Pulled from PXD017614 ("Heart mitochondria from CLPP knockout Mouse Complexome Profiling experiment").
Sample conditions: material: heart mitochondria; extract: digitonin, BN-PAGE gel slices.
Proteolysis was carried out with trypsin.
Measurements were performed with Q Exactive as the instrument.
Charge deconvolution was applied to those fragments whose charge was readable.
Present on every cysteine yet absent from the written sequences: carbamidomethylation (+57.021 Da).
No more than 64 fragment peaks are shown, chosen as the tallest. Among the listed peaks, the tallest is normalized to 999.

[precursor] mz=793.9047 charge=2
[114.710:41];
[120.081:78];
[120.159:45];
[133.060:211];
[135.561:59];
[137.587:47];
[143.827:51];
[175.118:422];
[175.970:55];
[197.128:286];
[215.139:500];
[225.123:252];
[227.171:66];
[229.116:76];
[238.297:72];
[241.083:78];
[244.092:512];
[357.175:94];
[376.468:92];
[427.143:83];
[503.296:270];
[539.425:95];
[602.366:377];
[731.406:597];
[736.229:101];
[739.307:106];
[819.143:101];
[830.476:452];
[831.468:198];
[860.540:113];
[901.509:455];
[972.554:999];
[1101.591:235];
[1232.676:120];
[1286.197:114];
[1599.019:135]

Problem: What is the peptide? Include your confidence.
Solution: EIDQEAAVEVSQLR
Match confidence: 99%

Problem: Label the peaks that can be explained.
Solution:
* 175.118 = y1
* 215.139 = a2
* 225.123 = b2-H2O
* 244.092 = DQ internal
* 357.175 = IDQ internal
* 503.296 = y4
* 602.366 = y5
* 731.406 = y6
* 830.476 = y7
* 901.509 = y8
* 972.554 = y9
* 1101.591 = y10

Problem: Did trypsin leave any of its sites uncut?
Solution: None.

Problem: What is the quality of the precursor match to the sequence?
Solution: Theory gives m/z 793.9047; the error is then +0.1 ppm.

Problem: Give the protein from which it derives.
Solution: Cytochrome b-c1 complex subunit Rieske, mitochondrial (Uqcrfs1, Q9CR68), residues 183 to 196.

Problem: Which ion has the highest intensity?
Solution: The annotation at m/z 972.554 is y9, which stands for the last 9 residues (AAVEVSQLR), charge 1+.